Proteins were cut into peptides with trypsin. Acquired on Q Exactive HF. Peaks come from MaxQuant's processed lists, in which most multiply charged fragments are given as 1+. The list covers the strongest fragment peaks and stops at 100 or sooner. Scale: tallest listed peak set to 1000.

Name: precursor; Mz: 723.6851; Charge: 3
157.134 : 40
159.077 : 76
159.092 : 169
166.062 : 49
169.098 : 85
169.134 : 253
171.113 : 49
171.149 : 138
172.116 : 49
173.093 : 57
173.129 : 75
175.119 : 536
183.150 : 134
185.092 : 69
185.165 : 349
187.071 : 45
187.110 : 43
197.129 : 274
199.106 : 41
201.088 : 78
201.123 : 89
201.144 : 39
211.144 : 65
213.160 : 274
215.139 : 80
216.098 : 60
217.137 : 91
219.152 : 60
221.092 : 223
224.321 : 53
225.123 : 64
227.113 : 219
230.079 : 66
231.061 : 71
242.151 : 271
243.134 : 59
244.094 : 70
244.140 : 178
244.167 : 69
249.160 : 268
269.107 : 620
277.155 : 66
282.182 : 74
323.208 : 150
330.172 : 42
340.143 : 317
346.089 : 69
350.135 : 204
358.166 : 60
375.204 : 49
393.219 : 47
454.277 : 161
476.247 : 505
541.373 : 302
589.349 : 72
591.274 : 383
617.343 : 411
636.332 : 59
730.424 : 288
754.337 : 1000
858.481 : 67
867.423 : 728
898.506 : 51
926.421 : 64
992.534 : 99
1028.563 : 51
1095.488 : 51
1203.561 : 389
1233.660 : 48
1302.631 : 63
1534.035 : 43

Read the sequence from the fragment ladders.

The neutral mass of the precursor (m/z 723.6851, 3+) is 2168.033 Da.

y series (read from the C-terminus; start 19.018, water plus a proton):
y1 175.119: +156.101 = R
y3 375.204: +200.085 = perhaps A + E (order unknown)
y4 476.247: +101.043 = T
y5 591.274: +115.027 = D
y6 754.337: +163.063 = Y
y7 867.423: +113.086 = L/I
What remains between the final y ion and the whole peptide (MH+)? 1301.62 = residues not identified by this step

Here is the b series, read from the N-terminus and starting from a proton (1.007):
b2 244.140: +243.133 = perhaps D + K, or R + S (order unknown)
b4 454.277: +210.137 = perhaps L/I + P (order unknown)
b5 617.343: +163.066 = Y
b6 730.424: +113.081 = L/I
b7 858.481: +128.057 = Q
b(n) 1203.561: +345.080 = residues not identified by this step
b(n) 1302.631: +99.070 = V

What the steps support is [243.133 Da][210.137 Da]YLQ[345.080 Da]VLYDT[200.085 Da]R; they leave the rest open. Mass does not tell L from I, so L stands for either.

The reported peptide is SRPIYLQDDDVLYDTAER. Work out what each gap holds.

- SR: calculated 243.133, observed 243.133
- PI: calculated 210.137, observed 210.137
- DDD: calculated 345.081, observed 345.080
- AE: calculated 200.080, observed 200.085
Its calculated mass is 2168.039 Da, and the precursor gives 2168.033.

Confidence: firm
Fragment assignments: y1 (175.119), y3 (375.204), y4 (476.247), y5 (591.274), y6 (754.337), y7 (867.423), b2 (244.140), b4 (454.277), b5 (617.343), b6 (730.424), b7 (858.481), b10 (1203.561), b11 (1302.631), b2-NH3 (227.113), a5 (589.349), int. TA (173.093), int. PI-CO (183.150), int. VL-CO (185.165), int. AE (201.088), int. PI (211.144), int. VL (213.160), int. QD-CO (216.098), int. DD (231.061), int. LQ (242.151), int. QD (244.094), int. IY-CO (249.160), int. IY (277.155), int. DDD (346.089)